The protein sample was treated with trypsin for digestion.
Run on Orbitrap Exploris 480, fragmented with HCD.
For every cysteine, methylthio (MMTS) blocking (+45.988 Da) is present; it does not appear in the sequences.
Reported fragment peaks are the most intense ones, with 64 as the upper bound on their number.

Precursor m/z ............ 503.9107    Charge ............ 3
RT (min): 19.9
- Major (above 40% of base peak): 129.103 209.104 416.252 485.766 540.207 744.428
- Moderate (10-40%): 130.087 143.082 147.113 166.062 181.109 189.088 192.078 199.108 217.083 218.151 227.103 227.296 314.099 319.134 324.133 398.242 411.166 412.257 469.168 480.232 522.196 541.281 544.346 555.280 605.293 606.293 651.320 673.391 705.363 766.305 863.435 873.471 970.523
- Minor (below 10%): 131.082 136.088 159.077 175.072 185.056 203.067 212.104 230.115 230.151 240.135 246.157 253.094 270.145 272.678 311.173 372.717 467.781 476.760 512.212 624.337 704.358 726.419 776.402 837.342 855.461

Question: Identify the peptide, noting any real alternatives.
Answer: AHDSEPEAEKPTAK
Match confidence: 0.99

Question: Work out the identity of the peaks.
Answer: y1 147.113 | y2 218.151 | y4 416.252 | y5 544.346 | y5^2 272.678 | y6 673.391 | y7 744.428 | y7^2 372.717 | y8 873.471 | y9 970.523 | y9^2 485.766 | y12^2 651.320 | y13^3 480.232 | b2 209.104 | b3 324.133 | b4 411.166 | b5 540.207 | b6^2 319.134 | b7 766.305 | b8 837.342 | y1-18 129.103 | y1-17 130.087 | y4-18 398.242 | y7-18 726.419 | y8-18 855.461 | y9-18^2 476.760 | y10-18^2 541.281 | b5-18 522.196 | a2 181.109 | a5 512.212 | internal-DS-28 175.072 | internal-DS-18 185.056 | internal-SE-28 189.088 | internal-PT 199.108 | internal-DS 203.067 | internal-SE 217.083 | internal-EP 227.103 | internal-HD 253.094 | internal-PTA 270.145 | internal-HDSE 469.168 | internal-PEAEK 555.280